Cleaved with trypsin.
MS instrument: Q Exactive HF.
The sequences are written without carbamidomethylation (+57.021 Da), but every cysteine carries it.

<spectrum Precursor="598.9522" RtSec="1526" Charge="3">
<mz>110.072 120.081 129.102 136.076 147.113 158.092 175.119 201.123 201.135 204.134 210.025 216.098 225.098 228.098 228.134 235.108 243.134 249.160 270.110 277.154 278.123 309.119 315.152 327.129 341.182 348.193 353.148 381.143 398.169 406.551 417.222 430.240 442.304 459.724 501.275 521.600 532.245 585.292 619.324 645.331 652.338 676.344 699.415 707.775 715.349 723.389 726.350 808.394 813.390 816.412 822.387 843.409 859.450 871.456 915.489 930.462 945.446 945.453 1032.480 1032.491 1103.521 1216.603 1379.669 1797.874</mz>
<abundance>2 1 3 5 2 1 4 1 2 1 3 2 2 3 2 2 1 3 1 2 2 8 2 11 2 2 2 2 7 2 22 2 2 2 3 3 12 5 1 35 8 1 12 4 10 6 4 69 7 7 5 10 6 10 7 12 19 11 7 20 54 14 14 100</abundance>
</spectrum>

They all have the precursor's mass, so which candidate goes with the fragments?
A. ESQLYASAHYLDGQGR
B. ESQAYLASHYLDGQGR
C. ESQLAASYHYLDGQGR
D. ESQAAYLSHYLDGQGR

Selected: B, ESQAYLASHYLDGQGR.

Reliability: 99%
Peak identities: 110.072 -> Imm-H | 136.076 -> Imm-Y | 158.092 -> y1-NH3+ | 175.119 -> y1+ | 216.098 -> internal SQ | 225.098 -> internal SH | 235.108 -> internal AY | 249.160 -> internal YL-CO | 277.154 -> internal YL | 327.129 -> b3-H2O+ | 348.193 -> internal AYL | 398.169 -> b4-H2O+ | 417.222 -> y4+ | 532.245 -> y5+ | 645.331 -> y6+ | 808.394 -> y7+ | 945.453 -> y8+ | 1032.480 -> y9+ | 1103.521 -> y10+ | 1216.603 -> y11+ | 1379.669 -> y12+